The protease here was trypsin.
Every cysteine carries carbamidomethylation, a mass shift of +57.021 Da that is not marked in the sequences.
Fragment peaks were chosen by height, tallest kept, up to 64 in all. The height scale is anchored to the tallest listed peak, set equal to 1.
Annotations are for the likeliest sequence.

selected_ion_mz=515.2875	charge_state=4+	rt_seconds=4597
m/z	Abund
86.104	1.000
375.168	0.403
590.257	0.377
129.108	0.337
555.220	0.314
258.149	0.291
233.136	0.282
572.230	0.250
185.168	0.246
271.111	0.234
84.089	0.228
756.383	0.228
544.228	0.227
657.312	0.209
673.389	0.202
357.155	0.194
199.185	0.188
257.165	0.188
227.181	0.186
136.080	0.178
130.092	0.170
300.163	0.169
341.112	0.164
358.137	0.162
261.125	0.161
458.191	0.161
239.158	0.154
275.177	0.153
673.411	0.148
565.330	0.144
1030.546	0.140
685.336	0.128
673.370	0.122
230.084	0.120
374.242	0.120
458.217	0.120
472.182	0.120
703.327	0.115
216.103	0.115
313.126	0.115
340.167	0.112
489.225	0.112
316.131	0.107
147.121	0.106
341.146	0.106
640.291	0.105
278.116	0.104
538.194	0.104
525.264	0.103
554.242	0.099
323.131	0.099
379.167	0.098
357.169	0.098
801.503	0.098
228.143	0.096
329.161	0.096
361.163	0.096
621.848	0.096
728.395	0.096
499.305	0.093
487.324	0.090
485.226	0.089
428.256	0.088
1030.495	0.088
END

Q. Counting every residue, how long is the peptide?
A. A total of 18 residues.

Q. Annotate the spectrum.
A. 275.177 y2 +QK | 374.242 y3 +V | 487.324 y4 +I | 673.389 y6 +GE | 801.503 y7 +K | 1030.546 y9 +ND | 565.330 y10++ +V | 621.848 y11++ +L | 375.168 b3 +NPY | 489.225 b4 +N | 590.257 b5 +T | 703.327 b6 +L | 257.165 y2-H2O | 258.149 y2-NH3 | 300.163 y5-NH3++ | 357.155 b3-H2O | 358.137 b3-NH3 | 472.182 b4-NH3 | 572.230 b5-H2O | 685.336 b6-H2O | 379.167 int(YNT) | 428.256 int(KGEI)

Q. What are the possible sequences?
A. NPYNTLILVNDKGEIVQK, 99%

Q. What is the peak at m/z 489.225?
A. m/z: 489.225 | Ion: b4 | Description: the first 4 residues (NPYN), charge 1+

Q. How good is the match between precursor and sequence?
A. Referenced to the computed m/z of 515.2862, the error is +2.5 ppm.